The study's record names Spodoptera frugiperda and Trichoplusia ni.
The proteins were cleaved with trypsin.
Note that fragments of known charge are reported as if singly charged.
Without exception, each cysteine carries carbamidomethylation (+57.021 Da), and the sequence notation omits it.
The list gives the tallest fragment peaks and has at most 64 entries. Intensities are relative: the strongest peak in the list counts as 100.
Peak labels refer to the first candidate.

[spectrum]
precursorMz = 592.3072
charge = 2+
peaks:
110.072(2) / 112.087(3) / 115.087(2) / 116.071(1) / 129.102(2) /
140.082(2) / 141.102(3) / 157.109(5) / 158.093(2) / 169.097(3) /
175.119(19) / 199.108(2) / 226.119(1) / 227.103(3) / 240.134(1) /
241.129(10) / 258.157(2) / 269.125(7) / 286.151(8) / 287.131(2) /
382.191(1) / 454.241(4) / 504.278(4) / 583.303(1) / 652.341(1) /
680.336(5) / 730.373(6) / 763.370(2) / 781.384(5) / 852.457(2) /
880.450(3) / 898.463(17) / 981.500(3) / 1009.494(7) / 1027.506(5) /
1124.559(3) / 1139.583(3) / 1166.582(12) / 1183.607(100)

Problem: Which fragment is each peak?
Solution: 175.119 y(1) +R | 504.278 y(4) +TVE | 730.373 y(6) +PE | 898.463 y(8) +PA | 1027.506 y(9) +E | 286.151 b(2) +RE | 454.241 b(4) +PA | 680.336 b(6) +PE | 781.384 b(7) +T | 880.450 b(8) +V | 1009.494 b(9) +E | 157.109 y(1)-H2O | 158.093 y(1)-NH3 | 287.131 y(2)-NH3 | 269.125 b(2)-NH3 | 763.370 b(7)-H2O | 382.191 b(7)-H2O++ | 258.157 a(2) | 652.341 a(6) | 852.457 a(8) | 981.500 a(9) | 583.303 p-H2O++ | 1183.607 p | 112.087 imm(R-NH3)

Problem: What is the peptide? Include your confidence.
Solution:
* REPAPETVER | secure

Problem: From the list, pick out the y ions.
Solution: y1, y4, y6, y8 and y9.

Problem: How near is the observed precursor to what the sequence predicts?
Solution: Against the calculated m/z of 592.3069, the error is +0.5 ppm.

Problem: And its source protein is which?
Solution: Large ribosomal subunit protein mL62 (SFRICE_033080, A0A2H1W815, Spodoptera frugiperda), residues 158 to 167; it is shared, with other genes numbering 1.